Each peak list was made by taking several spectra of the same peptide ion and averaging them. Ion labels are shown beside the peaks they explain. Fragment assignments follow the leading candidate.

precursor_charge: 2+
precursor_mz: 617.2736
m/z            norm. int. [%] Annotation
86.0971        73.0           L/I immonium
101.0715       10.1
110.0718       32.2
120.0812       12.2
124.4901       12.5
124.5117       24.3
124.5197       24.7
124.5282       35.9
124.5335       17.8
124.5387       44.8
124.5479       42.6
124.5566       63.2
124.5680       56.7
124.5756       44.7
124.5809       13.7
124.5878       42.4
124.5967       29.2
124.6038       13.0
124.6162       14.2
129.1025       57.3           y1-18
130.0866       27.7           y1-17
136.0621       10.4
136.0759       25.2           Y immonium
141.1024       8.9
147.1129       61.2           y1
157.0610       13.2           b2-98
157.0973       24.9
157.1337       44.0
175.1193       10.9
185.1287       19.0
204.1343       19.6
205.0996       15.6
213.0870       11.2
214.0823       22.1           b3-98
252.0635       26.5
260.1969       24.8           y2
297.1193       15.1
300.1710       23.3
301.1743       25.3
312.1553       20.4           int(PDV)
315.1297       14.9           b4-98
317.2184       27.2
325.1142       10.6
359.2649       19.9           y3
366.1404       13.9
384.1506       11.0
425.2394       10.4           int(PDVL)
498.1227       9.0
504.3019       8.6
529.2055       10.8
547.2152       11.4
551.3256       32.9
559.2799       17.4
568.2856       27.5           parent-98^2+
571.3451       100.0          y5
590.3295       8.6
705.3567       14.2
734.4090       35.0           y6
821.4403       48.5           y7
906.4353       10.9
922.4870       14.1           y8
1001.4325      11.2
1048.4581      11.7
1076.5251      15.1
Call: SS(ph)GTSYPDVLK
How sure: low, 60%
Lower-ranked matches: S(ph)SGTSYPDVLK [low, 40%]
Localization is not certain.

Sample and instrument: Species sampled: Escherichia coli. Fragmentation was carried out by HCD.